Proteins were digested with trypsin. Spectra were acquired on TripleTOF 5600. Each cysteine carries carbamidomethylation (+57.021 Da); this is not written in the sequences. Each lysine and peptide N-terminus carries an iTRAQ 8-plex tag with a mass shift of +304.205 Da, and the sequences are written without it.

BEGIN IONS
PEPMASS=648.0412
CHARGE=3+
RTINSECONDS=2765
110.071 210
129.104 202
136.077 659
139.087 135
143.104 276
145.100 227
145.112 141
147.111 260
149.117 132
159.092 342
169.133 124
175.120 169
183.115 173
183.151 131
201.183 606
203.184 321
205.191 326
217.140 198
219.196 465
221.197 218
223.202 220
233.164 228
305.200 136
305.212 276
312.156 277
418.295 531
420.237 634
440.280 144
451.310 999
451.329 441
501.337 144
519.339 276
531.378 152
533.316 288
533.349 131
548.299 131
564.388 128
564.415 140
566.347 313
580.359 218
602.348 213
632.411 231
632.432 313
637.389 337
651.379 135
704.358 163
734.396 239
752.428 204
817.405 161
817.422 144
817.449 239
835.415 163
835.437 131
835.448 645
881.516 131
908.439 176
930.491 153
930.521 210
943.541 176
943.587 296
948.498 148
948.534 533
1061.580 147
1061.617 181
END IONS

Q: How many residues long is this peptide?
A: It contains 12 residues.

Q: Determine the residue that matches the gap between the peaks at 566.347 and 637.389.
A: The difference is 71.042, which corresponds to alanine (A), residue mass 71.037.

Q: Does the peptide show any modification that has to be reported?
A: No, none to report.

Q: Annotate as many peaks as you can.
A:
m/z 451.310: y1
m/z 566.347: y2
m/z 637.389: y3
m/z 881.516: y5
m/z 420.237: b1
m/z 533.316: b2
m/z 734.396: b4
m/z 835.448: b5
m/z 948.534: b6
m/z 1061.617: b7
m/z 602.348: b3-H2O
m/z 817.449: b5-H2O
m/z 930.521: b6-H2O
m/z 305.212: cleaved tag

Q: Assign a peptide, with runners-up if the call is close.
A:
1. DISNTLIMLADK | secure

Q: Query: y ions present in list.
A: y1, y2, y3 and y5.

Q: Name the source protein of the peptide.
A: Metastasis associated 1 family member 3 (MTA3, A0ABI7Z104), residues 50 to 61.

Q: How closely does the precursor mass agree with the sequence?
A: The calculated m/z comes out at 648.0428, for an error of -2.5 ppm.

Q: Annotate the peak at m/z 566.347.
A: m/z: 566.347 | Ion: y2 | Description: the last 2 residues (DK), charge 1+